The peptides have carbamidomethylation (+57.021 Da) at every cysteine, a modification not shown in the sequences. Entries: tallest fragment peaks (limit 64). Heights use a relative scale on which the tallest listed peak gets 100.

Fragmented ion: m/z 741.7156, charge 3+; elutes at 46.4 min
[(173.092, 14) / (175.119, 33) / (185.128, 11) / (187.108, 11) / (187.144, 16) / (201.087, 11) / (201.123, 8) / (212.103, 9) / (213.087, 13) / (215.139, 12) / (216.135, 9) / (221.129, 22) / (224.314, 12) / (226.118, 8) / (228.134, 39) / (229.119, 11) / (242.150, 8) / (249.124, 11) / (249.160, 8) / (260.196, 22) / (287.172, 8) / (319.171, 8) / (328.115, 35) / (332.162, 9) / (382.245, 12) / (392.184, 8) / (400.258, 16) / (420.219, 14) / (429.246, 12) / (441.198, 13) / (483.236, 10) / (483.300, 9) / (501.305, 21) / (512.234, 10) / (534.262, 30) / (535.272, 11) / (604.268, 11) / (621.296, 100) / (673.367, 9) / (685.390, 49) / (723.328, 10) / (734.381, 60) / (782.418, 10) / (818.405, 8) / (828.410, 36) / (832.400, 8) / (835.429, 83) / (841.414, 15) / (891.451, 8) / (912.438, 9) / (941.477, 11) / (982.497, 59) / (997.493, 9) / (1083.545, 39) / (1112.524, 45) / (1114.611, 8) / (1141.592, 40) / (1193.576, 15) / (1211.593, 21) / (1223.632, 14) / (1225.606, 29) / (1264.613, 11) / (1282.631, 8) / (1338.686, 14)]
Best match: ASKITPDDLAGATFTISNTGSR
Chance of being right: 99%
Alternative assignments: n/a
Mods: none; Chemical formula: C94H155N27O35; Theoretical neutral mass: 2222.1179 Da; Bond coverage: 16 of 21; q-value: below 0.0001; Protein match: Dihydrolipoamide acetyltransferase component of pyruvate dehydrogenase complex (sucB, A0ABY6I6W8); Position in protein: 504-525; Protein's organism: Streptomyces peucetius; Order not shown by the fragments: A1-K3, P6-D8, G20-S21
Interpreted peaks: 175.119 [y_1] | 319.171 [y_3] | 420.219 [y_4] | 534.262 [y_5] | 621.296 [y_6] | 734.381 [y_7] | 835.429 [y_8] | 982.497 [y_9] | 1083.545 [y_10] | 1211.593 [y_12] | 1282.631 [y_13] | 912.438 [y_18²⁺] | 287.172 [b_3] | 400.258 [b_4] | 501.305 [b_5] | 828.410 [b_8] | 941.477 [b_9] | 535.272 [b_11²⁺] | 604.268 [y_6-NH3] | 818.405 [y_8-NH3] | 483.236 [y_9-NH3²⁺] | 1193.576 [y_12-H2O] | 1264.613 [y_13-H2O] | 382.245 [b_4-H2O] | 483.300 [b_5-H2O] | 242.150 [b_5-H2O²⁺] | 1223.632 [b_13-H2O] | 173.092 [internal-AT] | 185.128 [internal-LA] | 187.144 [internal-IT-CO] | 201.123 [internal-IS] | 213.087 [internal-PD] | 215.139 [internal-IT] | 216.135 [internal-SK] | 221.129 [internal-TF-CO] | 229.119 [internal-DL] | 249.124 [internal-TF] | 328.115 [internal-PDD] | 441.198 [internal-PDDL] | 512.234 [internal-PDDLA]

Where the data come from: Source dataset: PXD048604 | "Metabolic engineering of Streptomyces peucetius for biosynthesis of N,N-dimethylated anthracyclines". The sample is from Streptomyces peucetius subsp. caesius. Protein cleavage by trypsin. Setup: Q Exactive HF, HCD.